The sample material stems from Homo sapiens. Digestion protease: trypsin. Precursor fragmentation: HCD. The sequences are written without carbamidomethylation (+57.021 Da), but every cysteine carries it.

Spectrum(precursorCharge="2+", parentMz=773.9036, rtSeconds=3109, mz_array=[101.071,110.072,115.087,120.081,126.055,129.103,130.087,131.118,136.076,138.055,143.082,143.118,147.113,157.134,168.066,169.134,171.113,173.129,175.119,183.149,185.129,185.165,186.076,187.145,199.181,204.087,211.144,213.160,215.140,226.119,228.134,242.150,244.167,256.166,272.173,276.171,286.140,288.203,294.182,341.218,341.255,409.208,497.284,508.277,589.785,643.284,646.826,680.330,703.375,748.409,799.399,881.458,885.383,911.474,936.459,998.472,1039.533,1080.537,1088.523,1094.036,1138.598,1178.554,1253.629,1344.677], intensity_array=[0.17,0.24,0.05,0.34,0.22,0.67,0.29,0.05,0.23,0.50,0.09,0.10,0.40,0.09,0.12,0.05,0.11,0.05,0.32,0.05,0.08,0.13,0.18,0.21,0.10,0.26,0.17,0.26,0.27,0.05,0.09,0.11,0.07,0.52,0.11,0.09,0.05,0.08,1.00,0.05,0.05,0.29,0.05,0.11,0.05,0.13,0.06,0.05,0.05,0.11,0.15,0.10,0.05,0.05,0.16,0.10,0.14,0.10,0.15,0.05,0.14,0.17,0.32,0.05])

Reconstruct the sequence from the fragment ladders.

Precursor m/z = 773.9036, charge = 2+, neutral mass = 1545.793 Da.

The y-ion series, read from the C-terminus, with a start of 19.018 (water plus a proton):
y1 147.113: +128.095 = K
y2 294.182: +147.069 = F
y3 409.208: +115.026 = tentatively D
y4 508.277: +99.069 = V
y6 799.399: +291.122 = a mass that would fit Q + Y
y7 936.459: +137.060 = H
y9 1178.554: +242.095 = a mass that would fit N + Q
Between the last y ion and the whole peptide (MH+): 368.25 = a gap, left open

Starting from a proton (1.007), the b series reads from the N-terminus:
b2 143.082: +142.075 = tentatively A + A
b3 256.166: +113.084 = L/I
b? 748.409: +492.243 = a gap, left open
b? 911.474: +163.065 = Y
b? 1039.533: +128.059 = Q
b? 1138.598: +99.065 = V
b? 1253.629: +115.031 = tentatively D
Gap from the last b ion to MH+ - H2O: 275.16 = a mass that would fit F + K

Given the precursor mass, the b ion at 256.166 and the y ion at 1178.554 break bonds that are 113.09 apart: L/I

Result: (142.075 Da)LL(242.095 Da)HYQV(115.031 Da)FK, incomplete where a mass is shown. L stands for leucine or isoleucine, which have the same mass.

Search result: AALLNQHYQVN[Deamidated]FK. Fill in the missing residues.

The gap of 142.075 is AA, calculated 142.074.
The gap of 242.095 is NQ, calculated 242.102.
The gap of 115.031 is N[Deamidated], calculated 115.027.
Its calculated mass is 1545.794 Da, and the precursor gives 1545.793.

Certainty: 99%
Fragment assignments: 101.071 is Imm-Q; 110.072 is Imm-H; 115.087 is a2; 120.081 is Imm-F; 129.103 is y1-H2O; 130.087 is y1-NH3; 136.076 is Imm-Y; 143.082 is b2; 147.113 is y1; 157.134 is AL-CO internal; 185.129 is AL internal; 228.134 is LN internal; 256.166 is b3; 276.171 is y2-H2O; 294.182 is y2; 341.218 is LLN internal; 409.208 is y3; 508.277 is y4; 589.785 is y9++; 748.409 is b7; 799.399 is y6; 911.474 is b8; 936.459 is y7; 1039.533 is b9; 1138.598 is b10; 1178.554 is y9; 1253.629 is b11